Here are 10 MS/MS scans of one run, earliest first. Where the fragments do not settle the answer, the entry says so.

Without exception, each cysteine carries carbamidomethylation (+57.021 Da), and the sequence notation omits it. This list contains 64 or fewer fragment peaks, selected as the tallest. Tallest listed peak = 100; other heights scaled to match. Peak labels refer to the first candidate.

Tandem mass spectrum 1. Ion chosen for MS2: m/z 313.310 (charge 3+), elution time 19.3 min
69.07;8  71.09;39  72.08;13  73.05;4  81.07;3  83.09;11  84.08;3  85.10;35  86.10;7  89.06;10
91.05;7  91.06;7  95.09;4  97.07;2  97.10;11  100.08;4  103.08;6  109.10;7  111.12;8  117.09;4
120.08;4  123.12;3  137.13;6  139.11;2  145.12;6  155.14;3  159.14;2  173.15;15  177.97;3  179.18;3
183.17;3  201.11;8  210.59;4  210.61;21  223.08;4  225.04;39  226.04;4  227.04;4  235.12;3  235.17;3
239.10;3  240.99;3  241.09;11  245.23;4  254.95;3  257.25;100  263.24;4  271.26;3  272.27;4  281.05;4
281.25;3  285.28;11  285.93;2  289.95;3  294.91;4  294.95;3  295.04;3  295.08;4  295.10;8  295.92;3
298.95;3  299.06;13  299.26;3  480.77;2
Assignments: no assignments
Candidate: unidentified

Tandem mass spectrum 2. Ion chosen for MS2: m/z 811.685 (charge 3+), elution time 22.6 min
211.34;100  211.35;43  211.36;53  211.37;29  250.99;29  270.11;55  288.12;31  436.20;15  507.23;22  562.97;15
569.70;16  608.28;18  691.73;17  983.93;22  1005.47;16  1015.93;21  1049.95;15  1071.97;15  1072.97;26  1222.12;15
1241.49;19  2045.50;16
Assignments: no assignments
Candidate: no peptide assigned

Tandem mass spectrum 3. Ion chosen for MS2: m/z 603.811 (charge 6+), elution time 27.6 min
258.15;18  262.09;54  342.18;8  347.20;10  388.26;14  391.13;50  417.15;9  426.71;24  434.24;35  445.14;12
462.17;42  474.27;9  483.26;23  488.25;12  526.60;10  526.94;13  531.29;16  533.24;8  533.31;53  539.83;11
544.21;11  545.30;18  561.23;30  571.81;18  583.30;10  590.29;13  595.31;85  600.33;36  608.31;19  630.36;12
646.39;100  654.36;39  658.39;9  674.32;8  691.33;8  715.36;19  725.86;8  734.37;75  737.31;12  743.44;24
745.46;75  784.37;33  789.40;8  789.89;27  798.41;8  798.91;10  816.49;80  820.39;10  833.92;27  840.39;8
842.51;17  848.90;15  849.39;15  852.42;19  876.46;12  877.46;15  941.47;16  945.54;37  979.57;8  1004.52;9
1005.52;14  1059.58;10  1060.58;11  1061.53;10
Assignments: no assignments
Candidate: not identified
Some peaks fit a peptide that may have been co-isolated: ELLHDPDLQK, 2+, precursor 604.32. Ions: y3 388.26, y5 600.33, b5 608.31, y6 715.36, b7 820.39, y7 852.42, b9 1061.53

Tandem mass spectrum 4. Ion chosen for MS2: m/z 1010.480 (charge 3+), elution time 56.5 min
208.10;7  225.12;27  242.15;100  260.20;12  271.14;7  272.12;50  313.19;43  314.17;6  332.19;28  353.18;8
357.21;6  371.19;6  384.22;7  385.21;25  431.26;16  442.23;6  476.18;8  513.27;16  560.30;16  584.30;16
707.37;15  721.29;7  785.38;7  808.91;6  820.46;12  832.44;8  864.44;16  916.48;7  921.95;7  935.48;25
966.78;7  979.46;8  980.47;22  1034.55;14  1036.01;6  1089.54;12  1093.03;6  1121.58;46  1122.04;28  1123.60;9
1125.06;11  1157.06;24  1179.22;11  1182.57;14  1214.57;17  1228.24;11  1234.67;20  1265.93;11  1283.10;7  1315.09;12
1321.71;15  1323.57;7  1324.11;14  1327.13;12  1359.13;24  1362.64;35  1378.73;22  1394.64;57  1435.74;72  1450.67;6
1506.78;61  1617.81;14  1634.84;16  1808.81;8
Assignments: no assignments
Candidate: unknown
Some peaks fit a peptide that may have been co-isolated: AAELQAGGSLSVDLFEVGQK, 2+, precursor 1010.02. Ions: b3 272.12, y3 332.19, b4 385.21, y4 431.26, b5 513.27, y5 560.30, b6 584.30, y6 707.37, b9 785.38, y7 820.46, y8 935.48, y9 1034.55, y11 1234.67, y12 1321.71, y13 1378.73, y14 1435.74, y15 1506.78, y16 1634.84

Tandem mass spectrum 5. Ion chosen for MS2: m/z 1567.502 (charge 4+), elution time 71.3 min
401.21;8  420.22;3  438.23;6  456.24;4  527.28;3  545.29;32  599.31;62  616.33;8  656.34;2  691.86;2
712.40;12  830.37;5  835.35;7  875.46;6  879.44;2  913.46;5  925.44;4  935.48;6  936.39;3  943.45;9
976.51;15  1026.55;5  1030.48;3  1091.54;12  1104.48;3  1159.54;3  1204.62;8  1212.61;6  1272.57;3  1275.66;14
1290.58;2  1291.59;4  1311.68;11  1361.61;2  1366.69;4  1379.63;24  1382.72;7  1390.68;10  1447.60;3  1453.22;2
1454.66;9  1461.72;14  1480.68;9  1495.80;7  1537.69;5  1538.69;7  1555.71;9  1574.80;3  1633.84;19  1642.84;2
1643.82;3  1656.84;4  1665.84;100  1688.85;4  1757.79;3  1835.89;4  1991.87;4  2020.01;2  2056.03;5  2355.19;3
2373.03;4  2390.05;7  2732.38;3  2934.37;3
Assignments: no assignments
Candidate: unidentified

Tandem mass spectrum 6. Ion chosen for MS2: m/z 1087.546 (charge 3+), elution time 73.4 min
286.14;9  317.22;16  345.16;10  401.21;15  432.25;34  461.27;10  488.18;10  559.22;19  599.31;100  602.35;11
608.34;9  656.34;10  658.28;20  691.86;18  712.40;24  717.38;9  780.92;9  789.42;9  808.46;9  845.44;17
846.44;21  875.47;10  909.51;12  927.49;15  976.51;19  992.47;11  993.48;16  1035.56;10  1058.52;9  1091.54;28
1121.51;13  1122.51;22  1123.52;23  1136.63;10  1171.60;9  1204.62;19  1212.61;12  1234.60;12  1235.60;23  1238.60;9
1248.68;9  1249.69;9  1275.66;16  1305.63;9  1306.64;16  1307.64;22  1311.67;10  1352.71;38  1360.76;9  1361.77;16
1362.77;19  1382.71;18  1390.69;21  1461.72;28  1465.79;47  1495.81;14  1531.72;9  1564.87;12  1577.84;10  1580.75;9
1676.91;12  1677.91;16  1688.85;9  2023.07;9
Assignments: no assignments
Candidate: unassigned

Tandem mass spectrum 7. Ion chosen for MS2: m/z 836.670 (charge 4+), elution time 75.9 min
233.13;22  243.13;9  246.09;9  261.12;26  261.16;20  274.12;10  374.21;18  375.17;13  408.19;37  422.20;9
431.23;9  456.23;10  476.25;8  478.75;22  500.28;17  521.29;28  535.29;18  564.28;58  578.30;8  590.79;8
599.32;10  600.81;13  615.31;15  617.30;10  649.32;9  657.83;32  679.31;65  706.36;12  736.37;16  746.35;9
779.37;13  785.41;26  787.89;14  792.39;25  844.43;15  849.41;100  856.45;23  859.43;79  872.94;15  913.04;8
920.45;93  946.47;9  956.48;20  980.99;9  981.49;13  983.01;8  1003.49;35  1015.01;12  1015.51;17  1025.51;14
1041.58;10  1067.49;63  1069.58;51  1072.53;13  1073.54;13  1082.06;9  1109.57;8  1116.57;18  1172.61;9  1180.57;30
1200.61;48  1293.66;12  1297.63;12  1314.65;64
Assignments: no assignments
Candidate: unknown
Some peaks fit a peptide that may have been co-isolated: IETRFPDPLMNPYLGFSALLM[Oxidation]AGLDGVM[Oxidation]NK, 4+, precursor 836.42. Ions: b2 243.13, y2 261.16, y3 408.19, b4 500.28, y5 564.28, y6 679.31, y7 792.39, y8 849.41, b7 859.43, y9 920.45, b8 956.48, y10 1067.49, y11 1180.57, b10 1200.61, y12 1293.66, b11 1314.65

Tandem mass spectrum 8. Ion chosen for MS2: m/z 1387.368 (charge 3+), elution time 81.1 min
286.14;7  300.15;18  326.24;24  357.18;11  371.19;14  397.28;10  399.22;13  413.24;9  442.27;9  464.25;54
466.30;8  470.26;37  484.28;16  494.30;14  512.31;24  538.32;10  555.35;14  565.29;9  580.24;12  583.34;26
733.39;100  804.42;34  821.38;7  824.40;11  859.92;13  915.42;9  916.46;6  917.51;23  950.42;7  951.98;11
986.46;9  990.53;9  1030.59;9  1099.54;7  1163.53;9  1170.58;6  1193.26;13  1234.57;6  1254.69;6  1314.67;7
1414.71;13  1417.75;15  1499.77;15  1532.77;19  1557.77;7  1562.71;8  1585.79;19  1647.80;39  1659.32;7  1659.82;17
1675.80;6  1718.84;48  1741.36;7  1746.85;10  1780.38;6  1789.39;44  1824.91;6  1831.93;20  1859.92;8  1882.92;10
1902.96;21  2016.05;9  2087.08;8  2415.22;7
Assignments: no assignments
Candidate: unknown

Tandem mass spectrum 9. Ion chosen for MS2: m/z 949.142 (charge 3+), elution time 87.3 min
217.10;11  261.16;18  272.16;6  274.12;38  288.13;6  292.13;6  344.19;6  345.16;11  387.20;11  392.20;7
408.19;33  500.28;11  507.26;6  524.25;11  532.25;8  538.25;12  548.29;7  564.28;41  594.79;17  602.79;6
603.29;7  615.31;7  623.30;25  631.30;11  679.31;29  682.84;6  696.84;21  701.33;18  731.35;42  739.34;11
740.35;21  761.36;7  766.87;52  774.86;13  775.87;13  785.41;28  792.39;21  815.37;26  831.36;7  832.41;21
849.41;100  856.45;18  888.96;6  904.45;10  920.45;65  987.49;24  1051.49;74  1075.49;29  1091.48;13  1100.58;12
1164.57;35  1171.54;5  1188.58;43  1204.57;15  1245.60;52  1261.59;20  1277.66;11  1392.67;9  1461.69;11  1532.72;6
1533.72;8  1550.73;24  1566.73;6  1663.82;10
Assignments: no assignments
Candidate: unidentified

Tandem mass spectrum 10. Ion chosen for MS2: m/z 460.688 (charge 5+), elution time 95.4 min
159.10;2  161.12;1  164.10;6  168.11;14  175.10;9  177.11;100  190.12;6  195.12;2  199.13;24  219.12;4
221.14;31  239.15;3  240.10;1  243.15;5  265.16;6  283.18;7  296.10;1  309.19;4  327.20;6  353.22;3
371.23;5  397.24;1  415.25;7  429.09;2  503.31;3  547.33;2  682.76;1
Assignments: no assignments
Candidate: no confident match

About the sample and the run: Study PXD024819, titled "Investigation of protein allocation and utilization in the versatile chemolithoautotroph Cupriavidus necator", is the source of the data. Organism of origin: Cupriavidus necator H16. Conditions of this sample: strain: H16 (DSM 428); genome: GCA_000009285.2; material: whole cells; setting: chemostat steady state; medium: minimal medium, ammonium limitation (fructose carbon source); dilution rate: 0.25 per hour. Enzyme: trypsin. Mass spectrometer: Q Exactive HF. Fragmentation method: HCD.